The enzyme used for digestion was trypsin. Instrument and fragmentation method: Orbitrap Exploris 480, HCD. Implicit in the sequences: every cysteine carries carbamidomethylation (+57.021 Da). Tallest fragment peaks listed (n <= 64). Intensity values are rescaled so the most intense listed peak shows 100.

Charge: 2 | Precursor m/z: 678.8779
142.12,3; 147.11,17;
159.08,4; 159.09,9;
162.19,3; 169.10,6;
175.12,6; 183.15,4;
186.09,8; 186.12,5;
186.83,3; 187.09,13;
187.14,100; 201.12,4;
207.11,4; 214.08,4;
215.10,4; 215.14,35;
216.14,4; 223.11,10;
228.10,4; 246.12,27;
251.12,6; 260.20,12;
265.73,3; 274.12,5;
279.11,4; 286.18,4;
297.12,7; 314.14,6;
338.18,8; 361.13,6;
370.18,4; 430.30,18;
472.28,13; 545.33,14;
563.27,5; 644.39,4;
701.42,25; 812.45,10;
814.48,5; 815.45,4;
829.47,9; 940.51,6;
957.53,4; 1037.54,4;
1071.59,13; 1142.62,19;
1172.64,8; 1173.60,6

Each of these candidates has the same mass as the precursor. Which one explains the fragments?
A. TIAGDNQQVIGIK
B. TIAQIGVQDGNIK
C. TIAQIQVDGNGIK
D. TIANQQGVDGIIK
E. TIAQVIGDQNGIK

It's D: TIANQQGVDGIIK. Counting the matched b and y ions gives 7 for A, 6 for B, 6 for C, 12 for D and 6 for E.

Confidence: 99%
Identified fragments: y1 147.11 | internal-AN 186.09 | a2 187.14 | internal-VD 215.10 | b2 215.14 | y2 260.20 | b3 286.18 | internal-ANQ 314.14 | y4 430.30 | y5 545.33 | y6 644.39 | y7 701.42 | y8-NH3 812.45 | y8 829.47 | y9-NH3 940.51 | y9 957.53 | y10 1071.59 | y11 1142.62